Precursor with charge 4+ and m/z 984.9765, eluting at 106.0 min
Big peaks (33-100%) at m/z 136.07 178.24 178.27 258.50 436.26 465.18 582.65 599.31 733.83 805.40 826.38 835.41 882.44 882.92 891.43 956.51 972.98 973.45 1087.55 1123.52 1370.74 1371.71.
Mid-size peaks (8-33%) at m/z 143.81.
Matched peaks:
| m/z | ion |
|---|---|
| 1087.55 | y9+ |
| 733.83 | b12++ |
| 891.43 | b15++ |
| 972.98 | b16++ |
| 1123.52 | b18++ |
| 973.45 | y8-NH3+ |
| 826.38 | b14-NH3++ |
| 882.44 | b15-H2O++ |
| 882.92 | b15-NH3++ |
| 465.18 | int YWD |
| 136.07 | imm(Y) |
Suggested sequence: RDPQSHLNQFQDTTIYWDYLTLNPESIHQITY (confidence 60%)
Observed mass: 3935.877 Da

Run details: Conditions of this sample: organism: Saccharomyces cerevisiae. The protease used was trypsin. Tandem mass spectra were obtained by HCD.